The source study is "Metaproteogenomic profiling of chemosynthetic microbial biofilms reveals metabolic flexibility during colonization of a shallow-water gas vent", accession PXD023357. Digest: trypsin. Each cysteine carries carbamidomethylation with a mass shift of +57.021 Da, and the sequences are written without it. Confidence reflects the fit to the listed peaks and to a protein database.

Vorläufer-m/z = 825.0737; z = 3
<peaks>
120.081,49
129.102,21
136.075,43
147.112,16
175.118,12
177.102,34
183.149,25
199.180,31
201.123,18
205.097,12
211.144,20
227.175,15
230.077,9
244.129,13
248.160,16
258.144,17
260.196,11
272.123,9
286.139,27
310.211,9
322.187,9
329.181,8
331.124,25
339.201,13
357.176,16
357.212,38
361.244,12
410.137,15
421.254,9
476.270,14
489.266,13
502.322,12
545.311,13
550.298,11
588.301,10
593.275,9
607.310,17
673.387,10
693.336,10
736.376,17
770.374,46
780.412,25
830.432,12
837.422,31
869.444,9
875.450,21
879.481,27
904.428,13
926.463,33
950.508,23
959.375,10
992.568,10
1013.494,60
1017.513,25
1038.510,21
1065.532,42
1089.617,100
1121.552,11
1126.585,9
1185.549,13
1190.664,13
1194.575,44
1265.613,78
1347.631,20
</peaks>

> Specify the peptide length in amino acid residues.
It contains 22 residues.

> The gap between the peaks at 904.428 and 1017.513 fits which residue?
The match is leucine or isoleucine (L/I): gap 113.085, residue mass 113.084.

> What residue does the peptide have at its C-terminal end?
Residue: lysine (K).

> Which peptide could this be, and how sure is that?
1. GFSTLNHFITNDLSGVYMDITK (almost certain, 99%)

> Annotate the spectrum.
120.081  imm(F)
129.102  y1-H2O
136.075  imm(Y)
147.112  y1
177.102  a2
205.097  b2
244.129  internal SGV
248.160  y2
258.144  internal LSG
329.181  internal TLN
331.124  internal TND
357.212  internal LSGV
361.244  y3
410.137  internal YMD
476.270  y4
607.310  y5
770.374  y6
869.444  y7
904.428  b8
926.463  y8
1013.494  y9
1017.513  b9
1126.585  y10
1347.631  b12
Probable co-eluting peptide: LLDKEFEYM[+15.9949]VTPLVYDLELK/3 at m/z 825.43, with b2 227.175, y2 260.196, y4 502.322, y6 780.412, b7 875.450, y7 879.481, y8 992.568, b8 1038.510, y9 1089.617, b9 1185.549, y10 1190.664